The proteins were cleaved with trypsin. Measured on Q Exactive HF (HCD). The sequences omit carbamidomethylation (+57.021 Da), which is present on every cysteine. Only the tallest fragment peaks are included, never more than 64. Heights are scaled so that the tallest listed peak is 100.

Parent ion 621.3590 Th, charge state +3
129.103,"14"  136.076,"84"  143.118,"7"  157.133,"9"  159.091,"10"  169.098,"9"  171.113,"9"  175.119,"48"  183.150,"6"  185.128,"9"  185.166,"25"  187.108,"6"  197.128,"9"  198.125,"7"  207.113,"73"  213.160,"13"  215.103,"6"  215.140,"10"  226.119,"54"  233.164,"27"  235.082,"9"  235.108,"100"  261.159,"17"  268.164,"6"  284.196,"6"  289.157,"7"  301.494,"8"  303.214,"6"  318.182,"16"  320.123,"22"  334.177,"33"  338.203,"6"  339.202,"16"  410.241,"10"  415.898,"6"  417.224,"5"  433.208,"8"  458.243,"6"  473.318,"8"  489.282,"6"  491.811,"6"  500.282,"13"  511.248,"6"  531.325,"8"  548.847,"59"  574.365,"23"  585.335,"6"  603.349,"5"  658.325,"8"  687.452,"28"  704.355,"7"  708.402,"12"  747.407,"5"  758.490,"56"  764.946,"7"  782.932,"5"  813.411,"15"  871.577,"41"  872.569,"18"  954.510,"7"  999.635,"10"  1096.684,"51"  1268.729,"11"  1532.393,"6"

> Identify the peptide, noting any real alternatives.
YAVLFGDPQLALTAVKR 99%

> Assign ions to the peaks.
- b2+, 235.11
- imm Y, 136.08
- a2+, 207.11
- y10++, 548.85
- y7+, 758.49
- internal PQ, 226.12
- y10+, 1096.68
- y1+, 175.12
- y8+, 871.58
- b3+, 334.18
- y6+, 687.45
- internal LF-CO, 233.16
- internal VL-CO, 185.17
- y5+, 574.37
- internal FGD, 320.12
- internal LF, 261.16
- internal PQL, 339.20
- internal LFG, 318.18
- internal VL, 213.16
- y13++, 708.40
- y12+, 1268.73
- internal PQLA, 410.24
- internal LT, 215.14
- y9+, 999.64
- internal LT-H2O, 197.13
- internal AV, 171.11
- internal LA-CO, 157.13
- internal LA, 185.13
- internal LFGD, 433.21
- y4+, 473.32
- internal PQ-CO, 198.13
- internal AV-CO, 143.12
- y14++, 764.95
- y2+, 303.21
- y9-NH3++, 491.81
- internal AVL, 284.20